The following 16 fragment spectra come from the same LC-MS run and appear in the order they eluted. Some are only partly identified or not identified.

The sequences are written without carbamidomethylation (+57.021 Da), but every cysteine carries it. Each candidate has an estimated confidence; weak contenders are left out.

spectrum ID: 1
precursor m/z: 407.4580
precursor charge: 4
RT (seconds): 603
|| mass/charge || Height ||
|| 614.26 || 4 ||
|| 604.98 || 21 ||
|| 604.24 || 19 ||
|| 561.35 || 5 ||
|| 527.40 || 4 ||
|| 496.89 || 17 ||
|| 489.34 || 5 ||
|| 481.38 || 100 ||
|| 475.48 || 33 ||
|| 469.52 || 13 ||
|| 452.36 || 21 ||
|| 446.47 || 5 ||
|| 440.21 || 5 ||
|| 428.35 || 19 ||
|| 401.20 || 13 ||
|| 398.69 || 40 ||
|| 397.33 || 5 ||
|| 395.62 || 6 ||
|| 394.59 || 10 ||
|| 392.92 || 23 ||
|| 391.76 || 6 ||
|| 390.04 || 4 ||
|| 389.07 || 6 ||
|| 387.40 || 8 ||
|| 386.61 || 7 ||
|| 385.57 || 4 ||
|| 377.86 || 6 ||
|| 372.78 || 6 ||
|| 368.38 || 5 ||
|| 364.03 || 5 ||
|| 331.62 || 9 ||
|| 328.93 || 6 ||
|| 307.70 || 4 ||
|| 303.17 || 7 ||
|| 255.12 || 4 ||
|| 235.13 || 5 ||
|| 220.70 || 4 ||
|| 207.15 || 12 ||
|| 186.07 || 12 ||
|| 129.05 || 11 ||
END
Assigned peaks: y2 +QR 303.17, y3 +H 440.21, y4 +S 527.40, y5 +S 614.26, y7++ +GL 392.92, y8++ +A 428.35, y9++ +H 496.89, y9+++ 331.62, y11++ +SQ 604.24, y12+++ +F 452.36, y13+++ +S 481.38, b2 +GK 186.07, y13-H2O+++ 475.48, b5-H2O 489.34
Rank 1: GKSFSQHAGLSSHQR (0.99)
Peptide ends: one end was not made by the enzyme

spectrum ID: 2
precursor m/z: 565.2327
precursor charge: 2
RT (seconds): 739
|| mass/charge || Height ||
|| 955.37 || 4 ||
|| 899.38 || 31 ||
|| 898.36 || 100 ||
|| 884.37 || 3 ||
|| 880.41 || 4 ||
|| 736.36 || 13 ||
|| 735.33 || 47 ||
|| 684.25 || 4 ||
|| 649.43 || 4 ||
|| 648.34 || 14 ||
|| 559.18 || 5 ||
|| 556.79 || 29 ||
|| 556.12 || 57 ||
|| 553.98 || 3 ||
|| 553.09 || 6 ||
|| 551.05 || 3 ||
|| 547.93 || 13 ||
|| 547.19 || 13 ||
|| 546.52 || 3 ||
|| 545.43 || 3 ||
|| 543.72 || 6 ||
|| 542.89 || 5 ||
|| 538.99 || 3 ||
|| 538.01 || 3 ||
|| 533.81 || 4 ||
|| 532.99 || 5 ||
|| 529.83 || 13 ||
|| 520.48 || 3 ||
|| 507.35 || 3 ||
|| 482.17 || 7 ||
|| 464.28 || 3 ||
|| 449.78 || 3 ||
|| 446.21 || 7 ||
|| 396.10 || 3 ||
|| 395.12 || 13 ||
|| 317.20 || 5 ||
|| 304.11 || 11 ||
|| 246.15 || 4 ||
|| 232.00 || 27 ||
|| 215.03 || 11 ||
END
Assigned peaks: y2 +AR 246.15, y3 +A 317.20, y4 +E 446.21, y6 +SD 648.34, y7 +S 735.33, y8 +Y 898.36, y8++ 449.78, y9++ +C 529.83, b2 +AC 232.00, b3 +Y 395.12, b4 +S 482.17, b6 +SD 684.25, b8 +EA 884.37, b9 +A 955.37, y8-H2O 880.41, b2-NH3 215.03, b4-H2O 464.28, p-H2O++ 556.12, b3 13C 396.10, y6 13C 649.43, y7 13C 736.36, y8 13C 899.38
Rank 1: ACYSSDEAAR (0.99)
Peptide ends: one end was not made by the enzyme

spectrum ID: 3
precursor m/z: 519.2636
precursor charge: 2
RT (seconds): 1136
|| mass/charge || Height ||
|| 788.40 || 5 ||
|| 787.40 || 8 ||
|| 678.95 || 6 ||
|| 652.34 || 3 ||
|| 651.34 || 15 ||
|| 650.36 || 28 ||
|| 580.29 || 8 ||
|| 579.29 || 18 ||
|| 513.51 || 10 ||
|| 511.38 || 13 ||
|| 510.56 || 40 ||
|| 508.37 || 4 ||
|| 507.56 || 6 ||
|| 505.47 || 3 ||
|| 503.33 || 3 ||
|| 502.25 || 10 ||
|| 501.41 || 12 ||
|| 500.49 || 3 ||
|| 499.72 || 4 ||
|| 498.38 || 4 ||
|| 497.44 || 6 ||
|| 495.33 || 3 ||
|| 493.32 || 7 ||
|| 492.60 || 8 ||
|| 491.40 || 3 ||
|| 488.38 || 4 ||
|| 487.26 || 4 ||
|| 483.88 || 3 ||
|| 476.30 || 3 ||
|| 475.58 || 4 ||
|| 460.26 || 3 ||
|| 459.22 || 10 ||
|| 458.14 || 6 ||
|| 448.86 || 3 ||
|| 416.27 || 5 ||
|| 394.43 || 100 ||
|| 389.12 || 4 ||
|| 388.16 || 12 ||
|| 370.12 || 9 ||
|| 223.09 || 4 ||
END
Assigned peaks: y3 +QLR 416.27, y4 +Y 579.29, y5 +A 650.36, y6 +H 787.40, y6++ 394.43, b3 +SYH 388.16, b4 +A 459.22, b3-H2O 370.12, a2 223.09, p-H2O++ 510.56, b3 13C 389.12, b4 13C 460.26, y4 13C 580.29, y5 13C 651.34, y6 13C 788.40
Rank 1: SYHAYQLR (0.99)
Peptide ends: one end was not made by the enzyme

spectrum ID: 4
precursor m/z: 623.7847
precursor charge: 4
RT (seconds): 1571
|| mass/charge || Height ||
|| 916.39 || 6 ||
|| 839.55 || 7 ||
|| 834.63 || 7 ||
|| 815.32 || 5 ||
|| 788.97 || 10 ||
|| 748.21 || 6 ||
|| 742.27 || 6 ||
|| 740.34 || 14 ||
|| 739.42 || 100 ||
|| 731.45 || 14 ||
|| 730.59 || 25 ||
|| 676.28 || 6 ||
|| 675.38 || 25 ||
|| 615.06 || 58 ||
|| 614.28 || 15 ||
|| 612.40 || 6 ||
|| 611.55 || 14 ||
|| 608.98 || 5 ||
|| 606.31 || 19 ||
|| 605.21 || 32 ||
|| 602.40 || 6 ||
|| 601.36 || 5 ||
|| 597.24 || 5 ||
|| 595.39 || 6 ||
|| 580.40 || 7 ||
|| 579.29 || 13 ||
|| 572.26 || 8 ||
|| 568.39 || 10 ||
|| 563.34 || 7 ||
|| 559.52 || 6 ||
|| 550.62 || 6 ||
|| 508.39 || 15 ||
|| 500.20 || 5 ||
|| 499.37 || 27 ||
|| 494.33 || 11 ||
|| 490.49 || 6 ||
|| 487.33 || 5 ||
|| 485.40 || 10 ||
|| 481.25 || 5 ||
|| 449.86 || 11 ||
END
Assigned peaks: y9++ 568.39, y11++ +VD 675.38, y12++ +Q 739.42, y13++ +V 788.97, y14++ +T 839.55, b7 815.32, b8 +T 916.39, b9++ +V 508.39, b10++ +Q 572.26
Rank 1: YSIHEGQTVQVDDHYCGDQLK (0.90)

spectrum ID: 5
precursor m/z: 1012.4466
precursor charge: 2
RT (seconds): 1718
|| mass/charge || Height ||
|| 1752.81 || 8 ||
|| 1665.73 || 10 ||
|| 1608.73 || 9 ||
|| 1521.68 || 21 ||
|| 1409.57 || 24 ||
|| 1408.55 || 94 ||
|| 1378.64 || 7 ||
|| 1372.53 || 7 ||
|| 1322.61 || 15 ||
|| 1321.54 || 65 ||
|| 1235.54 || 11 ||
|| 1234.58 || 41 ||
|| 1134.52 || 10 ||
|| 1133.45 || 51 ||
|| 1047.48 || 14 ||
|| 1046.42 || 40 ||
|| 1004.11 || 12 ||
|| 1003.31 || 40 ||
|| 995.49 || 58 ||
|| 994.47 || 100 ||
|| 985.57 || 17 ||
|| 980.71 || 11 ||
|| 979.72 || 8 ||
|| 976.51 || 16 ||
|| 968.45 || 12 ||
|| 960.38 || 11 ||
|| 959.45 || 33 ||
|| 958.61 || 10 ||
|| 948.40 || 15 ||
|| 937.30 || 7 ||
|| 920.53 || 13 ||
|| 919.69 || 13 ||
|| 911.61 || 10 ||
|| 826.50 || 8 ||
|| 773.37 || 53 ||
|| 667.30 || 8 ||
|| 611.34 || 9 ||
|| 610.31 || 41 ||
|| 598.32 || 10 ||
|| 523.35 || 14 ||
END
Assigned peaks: y5 523.35, y6 +S 610.31, y7 +Y 773.37, y8 +W 959.45, y9 +S 1046.42, y10 +S 1133.45, y11 +T 1234.58, y12 +S 1321.54, y13 +S 1408.55, y14 +L 1521.68, y15 +S 1608.73, y16 +G 1665.73, y17 +S 1752.81, y18++ +S 920.53, y18-H2O++ 911.61, b7-H2O 598.32, p-H2O++ 1003.31, y6 13C 611.34, y8 13C 960.38, y10 13C 1134.52, y11 13C 1235.54, y12 13C 1322.61, y13 13C 1409.57
Rank 1: PSSSGSLSSTSSWYSSSSSR (0.99)
Peptide ends: one end was not made by the enzyme

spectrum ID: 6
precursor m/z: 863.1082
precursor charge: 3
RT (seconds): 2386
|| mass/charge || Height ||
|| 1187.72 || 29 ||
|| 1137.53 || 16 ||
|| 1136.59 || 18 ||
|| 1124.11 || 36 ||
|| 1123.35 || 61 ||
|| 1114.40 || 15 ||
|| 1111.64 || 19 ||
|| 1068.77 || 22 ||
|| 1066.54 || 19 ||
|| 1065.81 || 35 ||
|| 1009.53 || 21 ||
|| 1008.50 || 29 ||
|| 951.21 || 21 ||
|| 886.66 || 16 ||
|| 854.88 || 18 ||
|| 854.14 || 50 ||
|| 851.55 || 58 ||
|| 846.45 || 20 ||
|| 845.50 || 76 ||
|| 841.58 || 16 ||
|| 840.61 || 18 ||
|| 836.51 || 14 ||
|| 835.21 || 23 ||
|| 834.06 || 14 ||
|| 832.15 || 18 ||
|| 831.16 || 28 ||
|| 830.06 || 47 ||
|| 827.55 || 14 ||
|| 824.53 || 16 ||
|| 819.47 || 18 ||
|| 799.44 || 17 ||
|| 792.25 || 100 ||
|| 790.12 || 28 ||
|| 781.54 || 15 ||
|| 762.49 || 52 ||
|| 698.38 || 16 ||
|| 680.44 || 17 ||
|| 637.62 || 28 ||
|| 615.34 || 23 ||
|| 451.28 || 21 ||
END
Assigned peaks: y3 +IYR 451.28, y6 +LID 792.25, y8 +TD 1008.50, y9 +Q 1136.59, y15++ 886.66, y16++ +E 951.21, y18++ +TQ 1065.81, y19++ +D 1123.35, b14++ 790.12, b15++ +T 840.61, b19++ 1068.77, y14++ or y21+++ 830.06, y8 13C 1009.53, y9 13C 1137.53
Rank 1: VNKDTQELNSALHQTDLIDIYR at M+1 (0.35) or VNKDTQ[Deamidated]ELNSALHQTDLIDIYR (0.25) or VN[Deamidated]KDTQELNSALHQTDLIDIYR (0.10) or VNKDTQELNSALHQ[Deamidated]TDLIDIYR (0.10)

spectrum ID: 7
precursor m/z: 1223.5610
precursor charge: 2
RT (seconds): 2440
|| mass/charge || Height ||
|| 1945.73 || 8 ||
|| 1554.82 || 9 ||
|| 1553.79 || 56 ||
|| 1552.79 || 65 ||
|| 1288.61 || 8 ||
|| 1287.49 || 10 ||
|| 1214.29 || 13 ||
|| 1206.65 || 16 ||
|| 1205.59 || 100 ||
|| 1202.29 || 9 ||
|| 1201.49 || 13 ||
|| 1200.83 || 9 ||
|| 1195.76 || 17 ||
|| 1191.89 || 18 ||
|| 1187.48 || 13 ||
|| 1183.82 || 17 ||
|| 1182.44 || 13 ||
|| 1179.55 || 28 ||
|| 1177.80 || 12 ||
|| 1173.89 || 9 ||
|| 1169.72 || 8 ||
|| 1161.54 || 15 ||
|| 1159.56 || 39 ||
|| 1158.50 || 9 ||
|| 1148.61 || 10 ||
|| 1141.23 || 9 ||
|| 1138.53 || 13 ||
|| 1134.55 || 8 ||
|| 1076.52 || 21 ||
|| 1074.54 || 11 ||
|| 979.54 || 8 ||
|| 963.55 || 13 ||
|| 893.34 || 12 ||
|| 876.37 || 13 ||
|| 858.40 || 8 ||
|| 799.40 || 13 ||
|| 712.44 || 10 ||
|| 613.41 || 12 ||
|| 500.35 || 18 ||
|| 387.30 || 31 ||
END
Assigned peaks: y3 +PDR 387.30, y4 +I 500.35, y5 +L 613.41, y6 +V 712.44, y7 +S 799.40, y10 +NN[Deamidated]M 1159.56, y14 1553.79, b8 893.34, b11 +PPA 1158.50, b12 +E 1287.49, b8-NH3 876.37, y14 13C 1554.82
Rank 1: AMEINSSCPPAENN[Deamidated]MSVLIPDR (0.45) or AMEINSSCPPAEN[Deamidated]NMSVLIPDR (0.35) or AMEINSSCPPAENNMSVLIPDR at M+1 (0.05)

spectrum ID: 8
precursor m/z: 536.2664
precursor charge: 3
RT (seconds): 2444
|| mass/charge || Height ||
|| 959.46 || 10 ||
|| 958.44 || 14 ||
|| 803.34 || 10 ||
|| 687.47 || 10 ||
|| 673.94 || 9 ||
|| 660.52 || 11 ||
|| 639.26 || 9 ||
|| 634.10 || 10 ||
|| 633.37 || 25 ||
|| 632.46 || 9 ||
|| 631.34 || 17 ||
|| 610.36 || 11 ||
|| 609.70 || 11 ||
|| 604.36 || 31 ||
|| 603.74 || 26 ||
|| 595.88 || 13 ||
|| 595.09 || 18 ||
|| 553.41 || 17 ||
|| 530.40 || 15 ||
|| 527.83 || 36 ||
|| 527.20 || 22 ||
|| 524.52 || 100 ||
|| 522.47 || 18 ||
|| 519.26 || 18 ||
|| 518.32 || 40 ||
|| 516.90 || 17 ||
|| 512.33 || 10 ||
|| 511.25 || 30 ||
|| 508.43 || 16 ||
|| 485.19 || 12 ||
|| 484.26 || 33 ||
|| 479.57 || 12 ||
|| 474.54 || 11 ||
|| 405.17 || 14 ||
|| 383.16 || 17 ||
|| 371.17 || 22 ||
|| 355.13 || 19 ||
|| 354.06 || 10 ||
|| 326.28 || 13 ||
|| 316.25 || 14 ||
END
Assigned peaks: y3 +QHS 371.17, y4 +L 484.26, y5 +F 631.34, y5++ 316.25, y7 +GD 803.34, y10++ +QKF 603.74, y11++ +L 660.52, y12+++ +T 474.54, b4-H2O 383.16, b5-H2O 511.25, b6-H2O 639.26, b10-H2O++ 553.41, b12-H2O++ 673.94, p-H2O+++ 530.40, y4 13C 485.19, b5-H2O 13C 512.33, y5 13C 632.46
Rank 1: EGTLQKFGDFLQHS (0.90)
Peptide ends: one end was not made by the enzyme

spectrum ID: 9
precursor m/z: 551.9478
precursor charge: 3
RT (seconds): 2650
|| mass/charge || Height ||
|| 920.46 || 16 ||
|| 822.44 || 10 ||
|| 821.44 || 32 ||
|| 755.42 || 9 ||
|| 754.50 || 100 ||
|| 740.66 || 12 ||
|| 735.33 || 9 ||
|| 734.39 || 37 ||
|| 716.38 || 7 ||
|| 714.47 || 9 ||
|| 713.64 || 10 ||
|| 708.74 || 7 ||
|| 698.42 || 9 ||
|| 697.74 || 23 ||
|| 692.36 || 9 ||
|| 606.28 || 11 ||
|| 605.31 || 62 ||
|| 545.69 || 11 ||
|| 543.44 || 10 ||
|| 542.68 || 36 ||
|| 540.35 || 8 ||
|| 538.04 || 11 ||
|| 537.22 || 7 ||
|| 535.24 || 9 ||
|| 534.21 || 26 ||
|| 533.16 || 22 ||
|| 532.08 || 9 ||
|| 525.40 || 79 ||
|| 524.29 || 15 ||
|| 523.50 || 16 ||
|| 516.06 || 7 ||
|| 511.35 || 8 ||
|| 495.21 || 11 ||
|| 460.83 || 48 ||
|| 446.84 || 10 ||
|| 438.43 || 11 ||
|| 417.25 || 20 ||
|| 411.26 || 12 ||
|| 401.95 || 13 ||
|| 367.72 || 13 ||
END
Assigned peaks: y5 605.31, y6 +E 734.39, y6++ 367.72, y7++ +V 417.25, y13++ 713.64, b7 692.36, b8 +E 821.44, b8++ 411.26, b9 +V 920.46, b9++ 460.83, b10++ +E 525.40, b13++ +GKC 697.74, b14++ +L 754.50, y6-H2O 716.38, y5 13C 606.28, y6 13C 735.33, b8 13C 822.44
Rank 1: DLAHLAAEVEGKCLQ (0.99)
Peptide ends: one end was not made by the enzyme

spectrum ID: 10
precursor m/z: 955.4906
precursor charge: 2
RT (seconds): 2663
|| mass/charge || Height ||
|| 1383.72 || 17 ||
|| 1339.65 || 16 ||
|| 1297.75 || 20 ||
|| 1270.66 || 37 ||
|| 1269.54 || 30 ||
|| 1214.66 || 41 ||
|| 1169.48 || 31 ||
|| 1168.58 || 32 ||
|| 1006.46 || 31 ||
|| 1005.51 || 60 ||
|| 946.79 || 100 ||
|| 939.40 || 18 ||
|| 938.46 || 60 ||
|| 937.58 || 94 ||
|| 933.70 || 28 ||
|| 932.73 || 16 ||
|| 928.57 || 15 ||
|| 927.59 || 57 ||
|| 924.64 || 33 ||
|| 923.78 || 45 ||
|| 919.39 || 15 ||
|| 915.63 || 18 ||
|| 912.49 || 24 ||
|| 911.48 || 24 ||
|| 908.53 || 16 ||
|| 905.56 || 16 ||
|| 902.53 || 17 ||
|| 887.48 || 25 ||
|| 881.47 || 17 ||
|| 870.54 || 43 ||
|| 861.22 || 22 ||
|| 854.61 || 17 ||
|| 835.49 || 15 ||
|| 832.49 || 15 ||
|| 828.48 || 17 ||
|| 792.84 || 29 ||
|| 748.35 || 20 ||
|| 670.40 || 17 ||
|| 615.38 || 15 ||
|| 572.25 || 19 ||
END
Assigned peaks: y6 748.35, y9 +GSL 1005.51, y10 +Y 1168.58, y11 +T 1269.54, b8 905.56, y5-H2O 615.38, b8-H2O 887.48, p-H2O++ 946.79, y9 13C 1006.46
Rank 1: LETLALTYGSLDEEDLK (0.90)
Peptide ends: one end was not made by the enzyme

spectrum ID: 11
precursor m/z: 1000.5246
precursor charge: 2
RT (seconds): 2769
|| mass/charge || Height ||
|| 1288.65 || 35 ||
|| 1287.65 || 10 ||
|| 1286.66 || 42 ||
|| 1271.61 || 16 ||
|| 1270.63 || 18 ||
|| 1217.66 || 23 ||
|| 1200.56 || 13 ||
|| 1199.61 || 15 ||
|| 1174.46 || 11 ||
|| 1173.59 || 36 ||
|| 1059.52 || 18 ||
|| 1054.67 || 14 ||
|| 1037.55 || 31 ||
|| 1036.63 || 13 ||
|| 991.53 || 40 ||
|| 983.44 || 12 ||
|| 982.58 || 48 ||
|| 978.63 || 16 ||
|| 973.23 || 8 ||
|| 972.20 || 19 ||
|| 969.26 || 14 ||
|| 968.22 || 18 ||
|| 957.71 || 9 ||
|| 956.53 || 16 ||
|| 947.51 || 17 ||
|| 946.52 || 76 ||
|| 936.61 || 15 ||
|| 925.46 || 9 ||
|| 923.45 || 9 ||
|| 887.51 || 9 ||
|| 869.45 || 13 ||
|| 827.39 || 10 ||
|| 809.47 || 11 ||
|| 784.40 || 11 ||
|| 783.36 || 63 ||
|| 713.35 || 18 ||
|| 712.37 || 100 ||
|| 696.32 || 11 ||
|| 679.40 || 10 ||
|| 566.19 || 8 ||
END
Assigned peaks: y7 712.37, y8 +A 783.36, y9 +Y 946.52, y10 +I 1059.52, y11 +N 1173.59, y12 +L 1286.66, y17++ 936.61, b7 827.39, b9 +NI 1054.67, b10 +Y 1217.66, b11 +A 1288.65, b6-H2O 696.32, b7-H2O 809.47, b8-H2O 923.45, b9-H2O 1036.63, b9-NH3 1037.55, b10-H2O 1199.61, b11-H2O 1270.63, p-H2O++ 991.53, y7 13C 713.35, y8 13C 784.40, y9 13C 947.51, y11 13C 1174.46, y12 13C 1287.65
Rank 1: QEELTILNIYAPNTGAPR (0.90)
Peptide ends: one end was not made by the enzyme

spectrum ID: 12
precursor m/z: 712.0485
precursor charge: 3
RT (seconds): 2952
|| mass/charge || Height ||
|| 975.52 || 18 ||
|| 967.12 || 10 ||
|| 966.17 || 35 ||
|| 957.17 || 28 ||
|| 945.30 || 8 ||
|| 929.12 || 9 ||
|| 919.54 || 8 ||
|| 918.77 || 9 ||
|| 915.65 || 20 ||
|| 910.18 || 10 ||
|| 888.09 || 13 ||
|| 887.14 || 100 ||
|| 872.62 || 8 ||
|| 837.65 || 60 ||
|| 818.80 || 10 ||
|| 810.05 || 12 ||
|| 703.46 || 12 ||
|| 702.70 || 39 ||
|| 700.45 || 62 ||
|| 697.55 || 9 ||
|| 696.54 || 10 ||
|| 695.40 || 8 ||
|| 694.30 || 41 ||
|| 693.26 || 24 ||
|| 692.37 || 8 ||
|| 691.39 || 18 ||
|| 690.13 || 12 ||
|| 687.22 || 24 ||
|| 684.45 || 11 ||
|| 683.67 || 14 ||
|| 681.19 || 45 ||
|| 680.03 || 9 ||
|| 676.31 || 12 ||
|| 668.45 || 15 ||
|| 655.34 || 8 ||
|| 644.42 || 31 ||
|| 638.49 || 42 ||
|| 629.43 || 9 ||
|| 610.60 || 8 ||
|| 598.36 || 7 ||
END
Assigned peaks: y19++ 975.52, b16++ 837.65, b17++ +V 887.14, b18++ +G 915.65, b19++ +T 966.17, b19+++ 644.42
Rank 1: LALSIASGLAHLHM[Oxidation]EIVGTQG (0.90)
Peptide ends: one end was not made by the enzyme

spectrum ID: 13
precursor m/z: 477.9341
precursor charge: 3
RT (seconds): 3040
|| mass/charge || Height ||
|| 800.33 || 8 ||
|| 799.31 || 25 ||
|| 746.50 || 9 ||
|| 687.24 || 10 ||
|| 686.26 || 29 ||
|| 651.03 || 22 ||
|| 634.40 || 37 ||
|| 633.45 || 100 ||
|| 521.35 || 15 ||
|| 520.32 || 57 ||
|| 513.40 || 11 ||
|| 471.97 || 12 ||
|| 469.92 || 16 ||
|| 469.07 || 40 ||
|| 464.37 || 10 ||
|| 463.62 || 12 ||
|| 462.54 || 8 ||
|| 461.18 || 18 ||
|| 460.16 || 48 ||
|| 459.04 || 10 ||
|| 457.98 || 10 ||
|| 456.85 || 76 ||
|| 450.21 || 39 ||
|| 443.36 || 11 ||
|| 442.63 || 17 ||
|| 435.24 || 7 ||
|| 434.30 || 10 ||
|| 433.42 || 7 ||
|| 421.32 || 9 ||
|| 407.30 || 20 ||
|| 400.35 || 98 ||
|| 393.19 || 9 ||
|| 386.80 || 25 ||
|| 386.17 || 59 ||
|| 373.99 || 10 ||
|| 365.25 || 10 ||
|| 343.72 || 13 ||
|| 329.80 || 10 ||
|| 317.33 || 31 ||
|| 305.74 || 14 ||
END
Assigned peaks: y3 +KFL 407.30, y4 +L 520.32, y5 +L 633.45, y5++ 317.33, y6 +I 746.50, y6++ 373.99, b6 686.26, b6++ 343.72, b7 +I 799.31, b7++ 400.35, b8++ +L 456.85, b9++ +L 513.40, b11++ +KF 651.03, p-H2O+++ 471.97, y4 13C 521.35, y5 13C 634.40, b6 13C 687.24, b7 13C 800.33
Rank 1: AVHSCMILLKFL (0.90)
Peptide ends: one end was not made by the enzyme

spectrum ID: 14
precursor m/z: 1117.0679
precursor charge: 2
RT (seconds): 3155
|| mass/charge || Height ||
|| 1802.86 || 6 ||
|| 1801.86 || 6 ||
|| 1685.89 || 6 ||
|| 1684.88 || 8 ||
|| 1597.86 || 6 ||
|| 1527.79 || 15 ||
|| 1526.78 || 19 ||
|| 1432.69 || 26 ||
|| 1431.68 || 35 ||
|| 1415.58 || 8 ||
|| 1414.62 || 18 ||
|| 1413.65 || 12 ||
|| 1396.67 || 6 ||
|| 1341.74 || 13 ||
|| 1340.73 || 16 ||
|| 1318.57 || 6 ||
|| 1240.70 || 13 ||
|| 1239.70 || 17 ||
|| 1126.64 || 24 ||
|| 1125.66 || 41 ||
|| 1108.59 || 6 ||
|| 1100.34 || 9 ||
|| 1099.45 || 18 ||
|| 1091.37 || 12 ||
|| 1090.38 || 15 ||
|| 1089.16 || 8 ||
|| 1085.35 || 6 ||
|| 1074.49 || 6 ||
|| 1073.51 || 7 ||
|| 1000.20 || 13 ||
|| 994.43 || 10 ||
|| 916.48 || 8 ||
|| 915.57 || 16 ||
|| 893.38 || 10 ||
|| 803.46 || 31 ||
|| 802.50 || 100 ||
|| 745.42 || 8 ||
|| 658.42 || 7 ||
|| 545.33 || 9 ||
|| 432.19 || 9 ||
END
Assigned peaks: y3 +QER 432.19, y4 +I 545.33, y5 +L 658.42, y6 +S 745.42, y7 +G 802.50, y8 +I 915.57, y10 +PL 1125.66, y11 +N 1239.70, y12 +T 1340.73, y14 +GE 1526.78, y15 +A 1597.86, y16 +S 1684.88, y18++ +WQ 1000.20, y19++ +F 1073.51, b8 893.38, b9 +T 994.43, b12 +NPL 1318.57, b13 +I 1431.68, b17 1801.86, b10-H2O 1090.38, b13-H2O 1413.65, b13-NH3 1414.62, y7 13C 803.46, y8 13C 916.48, b10-H2O 13C 1091.37, y10 13C 1126.64, y11 13C 1240.70, y12 13C 1341.74, b13-NH3 13C 1415.58, b13 13C 1432.69, y14 13C 1527.79, y16 13C 1685.89, b17 13C 1802.86
Rank 1: SFWQSAGETNPLIGSLIQER (0.99)
Peptide ends: one end was not made by the enzyme

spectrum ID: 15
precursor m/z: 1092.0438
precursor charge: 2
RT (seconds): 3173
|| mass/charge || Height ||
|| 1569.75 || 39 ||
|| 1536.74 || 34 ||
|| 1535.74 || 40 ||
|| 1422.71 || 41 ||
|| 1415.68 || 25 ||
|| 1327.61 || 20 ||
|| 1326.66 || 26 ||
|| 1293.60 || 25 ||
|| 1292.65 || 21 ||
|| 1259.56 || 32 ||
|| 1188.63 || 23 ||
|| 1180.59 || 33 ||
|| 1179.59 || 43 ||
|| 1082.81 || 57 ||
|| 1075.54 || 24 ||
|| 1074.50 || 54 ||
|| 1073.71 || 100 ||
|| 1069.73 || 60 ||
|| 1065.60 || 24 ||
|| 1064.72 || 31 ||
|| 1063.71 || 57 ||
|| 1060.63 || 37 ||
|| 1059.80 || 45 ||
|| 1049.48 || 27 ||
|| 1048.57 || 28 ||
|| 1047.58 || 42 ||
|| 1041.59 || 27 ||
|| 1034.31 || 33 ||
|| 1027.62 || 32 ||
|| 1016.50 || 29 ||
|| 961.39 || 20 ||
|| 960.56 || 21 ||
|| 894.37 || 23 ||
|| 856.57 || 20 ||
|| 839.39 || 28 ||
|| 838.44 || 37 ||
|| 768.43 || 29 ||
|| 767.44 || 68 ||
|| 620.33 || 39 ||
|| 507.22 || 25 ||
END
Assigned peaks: y8 894.37, y9 +F 1041.59, y10 +M[Oxidation] 1188.63, y11 +A 1259.56, y12 +Y 1422.71, y13 +F 1569.75, p-H2O++ 1082.81
Rank 1: LAVGSSVFYAM[Oxidation]FYGDLAEVK (0.90)
Peptide ends: one end was not made by the enzyme

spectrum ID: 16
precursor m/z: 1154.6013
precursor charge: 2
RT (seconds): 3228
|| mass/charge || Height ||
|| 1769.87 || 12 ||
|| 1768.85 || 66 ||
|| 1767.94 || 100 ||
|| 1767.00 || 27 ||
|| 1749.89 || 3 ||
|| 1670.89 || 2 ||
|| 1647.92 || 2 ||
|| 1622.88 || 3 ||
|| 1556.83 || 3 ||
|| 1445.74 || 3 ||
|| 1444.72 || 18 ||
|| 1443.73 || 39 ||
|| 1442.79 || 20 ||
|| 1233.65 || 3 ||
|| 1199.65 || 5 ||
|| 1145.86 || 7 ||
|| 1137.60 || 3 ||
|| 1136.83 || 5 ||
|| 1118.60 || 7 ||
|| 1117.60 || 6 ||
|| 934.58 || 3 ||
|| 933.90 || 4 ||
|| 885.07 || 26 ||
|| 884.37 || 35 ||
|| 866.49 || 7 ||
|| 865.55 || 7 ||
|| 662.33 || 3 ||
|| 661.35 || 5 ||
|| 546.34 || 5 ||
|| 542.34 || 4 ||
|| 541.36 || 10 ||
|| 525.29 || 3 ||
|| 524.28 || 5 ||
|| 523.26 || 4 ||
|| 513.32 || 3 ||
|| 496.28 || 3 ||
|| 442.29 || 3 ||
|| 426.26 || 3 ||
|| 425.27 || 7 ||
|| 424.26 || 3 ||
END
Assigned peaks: none
Rank 1: no peptide assigned

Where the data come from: Sample details: run type: standard; material: synthetic tryptic peptide pool. Precursors were fragmented using CID; instrument: Orbitrap Fusion ETD. Fragment masses are of low resolution, good to about 0.5 m/z. Origin: chemical peptide synthesis.